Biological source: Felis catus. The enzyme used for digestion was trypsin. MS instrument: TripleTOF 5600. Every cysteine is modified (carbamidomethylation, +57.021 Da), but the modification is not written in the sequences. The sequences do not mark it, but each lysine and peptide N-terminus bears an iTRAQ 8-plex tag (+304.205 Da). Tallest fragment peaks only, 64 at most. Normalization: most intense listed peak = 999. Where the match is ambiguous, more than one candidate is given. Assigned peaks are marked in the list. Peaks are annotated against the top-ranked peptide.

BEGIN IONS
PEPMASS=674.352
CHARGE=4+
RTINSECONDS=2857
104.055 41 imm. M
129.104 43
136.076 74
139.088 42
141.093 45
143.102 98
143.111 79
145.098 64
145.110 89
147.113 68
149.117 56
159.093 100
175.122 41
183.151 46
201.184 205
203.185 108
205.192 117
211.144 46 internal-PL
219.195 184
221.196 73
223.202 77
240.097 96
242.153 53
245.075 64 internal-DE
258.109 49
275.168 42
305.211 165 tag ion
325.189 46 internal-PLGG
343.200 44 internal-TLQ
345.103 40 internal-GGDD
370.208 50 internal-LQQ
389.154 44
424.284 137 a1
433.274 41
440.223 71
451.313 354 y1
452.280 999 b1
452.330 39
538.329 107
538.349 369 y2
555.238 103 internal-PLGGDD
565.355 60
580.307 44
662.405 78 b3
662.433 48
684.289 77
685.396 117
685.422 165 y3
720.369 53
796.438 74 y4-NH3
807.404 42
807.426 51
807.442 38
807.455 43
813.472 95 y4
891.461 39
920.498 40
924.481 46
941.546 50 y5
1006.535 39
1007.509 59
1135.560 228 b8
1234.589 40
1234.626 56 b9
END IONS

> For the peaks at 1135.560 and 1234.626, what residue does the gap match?
Measured gap 99.066 versus residue mass 99.068: a match to valine (V).

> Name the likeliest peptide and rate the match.
FPLGGDDEVMSSTLQQFSK
Posterior probability: 99%
Other candidates: none in contention

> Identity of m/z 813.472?
The peak at m/z 813.472 comes from y4, that is, the last 4 residues (QFSK), charge 1+.

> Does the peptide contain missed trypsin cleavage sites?
Missed cleavages: none.

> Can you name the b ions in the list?
b1, b3, b8 and b9.

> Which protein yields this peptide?
Adaptor protein, phosphotyrosine interacting with PH domain and leucine zipper 1 (APPL1, A0ABI7ZPM7), residues 73 to 91.